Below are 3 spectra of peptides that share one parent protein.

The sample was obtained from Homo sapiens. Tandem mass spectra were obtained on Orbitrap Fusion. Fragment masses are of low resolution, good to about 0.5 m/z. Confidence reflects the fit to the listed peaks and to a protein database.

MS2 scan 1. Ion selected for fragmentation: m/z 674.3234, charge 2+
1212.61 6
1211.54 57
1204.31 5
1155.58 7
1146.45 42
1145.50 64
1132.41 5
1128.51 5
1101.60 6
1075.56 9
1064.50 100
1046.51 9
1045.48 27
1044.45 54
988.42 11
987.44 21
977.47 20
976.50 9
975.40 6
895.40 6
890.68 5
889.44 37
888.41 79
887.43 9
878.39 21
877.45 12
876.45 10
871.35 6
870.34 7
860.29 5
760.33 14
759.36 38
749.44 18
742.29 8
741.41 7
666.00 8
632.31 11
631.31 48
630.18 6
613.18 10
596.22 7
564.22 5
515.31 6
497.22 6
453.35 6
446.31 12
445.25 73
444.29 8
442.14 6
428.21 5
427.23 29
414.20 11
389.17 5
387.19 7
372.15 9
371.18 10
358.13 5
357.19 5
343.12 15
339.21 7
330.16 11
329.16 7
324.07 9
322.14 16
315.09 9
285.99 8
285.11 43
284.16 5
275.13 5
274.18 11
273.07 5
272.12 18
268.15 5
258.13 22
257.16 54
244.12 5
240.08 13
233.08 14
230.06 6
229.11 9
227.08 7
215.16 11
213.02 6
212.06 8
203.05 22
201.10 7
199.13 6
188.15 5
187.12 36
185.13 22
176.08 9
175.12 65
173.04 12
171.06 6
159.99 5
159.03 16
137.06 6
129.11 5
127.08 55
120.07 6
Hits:
1. AMTGVEQWPYR[Label:13C(6)15N(4)] [0.99]
Interpreted peaks: 888.41 y6, 445.25 y3, 175.12 a2, 1145.50 y9, 1044.45 y8, 631.31 y4, 1146.45 y9 iso1, 759.36 y5, 889.44 y6 iso1, 427.23 y3-H2O, 1045.48 y8 iso1, 185.13 y1, 203.05 b2, 987.44 y7, 159.03 immonium W, 343.12 b4-H2O, 760.33 y5 iso1, 446.31 y3 iso1, 632.31 y4 iso1, 330.16 y2-H2O, 988.42 y7 iso1, 742.29 y5-NH3, 870.34 y6-H2O, 442.14 b5-H2O, 1128.51 y9-NH3

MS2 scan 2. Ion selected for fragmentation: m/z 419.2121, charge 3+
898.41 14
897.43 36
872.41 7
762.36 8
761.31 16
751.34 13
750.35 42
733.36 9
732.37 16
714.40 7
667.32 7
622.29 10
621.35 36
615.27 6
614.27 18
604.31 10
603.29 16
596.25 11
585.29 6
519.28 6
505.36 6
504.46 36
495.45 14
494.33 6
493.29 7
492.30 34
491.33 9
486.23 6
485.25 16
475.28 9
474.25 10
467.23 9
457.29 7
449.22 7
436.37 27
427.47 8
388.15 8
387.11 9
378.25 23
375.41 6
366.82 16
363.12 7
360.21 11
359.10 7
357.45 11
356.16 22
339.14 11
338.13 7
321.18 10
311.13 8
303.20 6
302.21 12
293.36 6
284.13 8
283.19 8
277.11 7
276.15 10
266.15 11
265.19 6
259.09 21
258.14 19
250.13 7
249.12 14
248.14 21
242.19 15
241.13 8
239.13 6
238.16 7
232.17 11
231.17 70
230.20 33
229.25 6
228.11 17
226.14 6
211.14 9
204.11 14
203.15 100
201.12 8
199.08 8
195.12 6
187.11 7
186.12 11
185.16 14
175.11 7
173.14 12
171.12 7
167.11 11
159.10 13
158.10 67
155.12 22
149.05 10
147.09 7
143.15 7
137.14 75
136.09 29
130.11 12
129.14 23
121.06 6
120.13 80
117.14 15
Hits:
1. MVQFEENGR[Label:13C(6)15N(4)]K[Label:13C(6)15N(2)] [0.99]
Interpreted peaks: 203.15 a2, 120.13 immonium F, 137.14 y1-H2O, 231.17 b2, 750.35 y6, 621.35 y5, 897.43 y7, 492.30 y4, 378.25 y3, 155.12 y1, 898.41 y7 iso1, 751.34 y6 iso1, 360.21 y3-H2O, 321.18 y2, 622.29 y5 iso1, 474.25 y4-H2O, 311.13 y5 2+, 359.10 b3, 449.22 y7 2+, 493.29 y4 iso1

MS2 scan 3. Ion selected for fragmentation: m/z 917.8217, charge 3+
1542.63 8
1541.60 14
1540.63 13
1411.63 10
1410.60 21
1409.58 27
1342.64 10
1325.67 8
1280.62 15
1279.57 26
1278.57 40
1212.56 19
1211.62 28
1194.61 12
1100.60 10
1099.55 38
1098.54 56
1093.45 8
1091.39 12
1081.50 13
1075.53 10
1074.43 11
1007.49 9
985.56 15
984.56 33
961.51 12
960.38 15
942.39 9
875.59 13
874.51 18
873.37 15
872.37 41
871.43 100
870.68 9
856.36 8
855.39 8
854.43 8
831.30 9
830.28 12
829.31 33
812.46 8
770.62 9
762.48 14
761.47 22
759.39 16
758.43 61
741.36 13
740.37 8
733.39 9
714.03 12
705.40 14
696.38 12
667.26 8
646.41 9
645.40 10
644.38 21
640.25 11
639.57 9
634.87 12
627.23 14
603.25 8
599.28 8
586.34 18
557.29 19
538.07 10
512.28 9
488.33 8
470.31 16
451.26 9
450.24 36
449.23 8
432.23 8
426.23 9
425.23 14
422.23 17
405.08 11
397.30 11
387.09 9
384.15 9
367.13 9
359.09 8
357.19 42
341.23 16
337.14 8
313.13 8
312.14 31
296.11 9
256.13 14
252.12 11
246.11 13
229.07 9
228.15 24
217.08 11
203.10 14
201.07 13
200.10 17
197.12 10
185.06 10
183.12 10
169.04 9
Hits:
1. K[Label:13C(6)15N(2)]ISIPVDISDSDMMLNIINSSITTK[Label:13C(6)15N(2)] [0.99]
Interpreted peaks: 871.43 y8, 758.43 y7, 1098.54 y10, 357.19 y3, 872.37 y8 iso1, 1278.57 b12, 1099.55 y10 iso1, 450.24 b4, 984.56 y9, 1211.62 y11, 1409.58 b13, 1279.57 b12 iso1, 761.47 b7, 1410.60 b13 iso1, 644.38 y6, 1212.56 y11 iso1, 557.29 y5, 874.51 b8, 759.39 y7 iso1, 470.31 y4, 985.56 y9 iso1, 705.40 b13 2+, 762.48 b7 iso1, 1541.60 b14 iso1, 256.13 y2, 741.36 y7-NH3, 875.59 b8 iso1, 1540.63 b14, 1194.61 y11-NH3, 696.38 b13-H2O 2+, 640.25 b12 2+, 645.40 y6 iso1, 1342.64 y12, 733.39 a7, 169.04 b3 2+, 451.26 b4 iso1, 337.14 b3, 1325.67 y12-NH3, 856.36 b8-H2O, 854.43 y8-NH3, 740.37 y7-H2O, 432.23 b4-H2O

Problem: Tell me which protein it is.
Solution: T-complex protein 1 subunit gamma (CCT3, P49368).

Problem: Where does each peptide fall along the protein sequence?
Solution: KISIPVDISDSDMMLNIINSSITTK (139-163), MVQFEENGRK (182-191), AMTGVEQWPYR (428-438).

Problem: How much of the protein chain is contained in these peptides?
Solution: Together they cover 46 out of 545 residues (8%).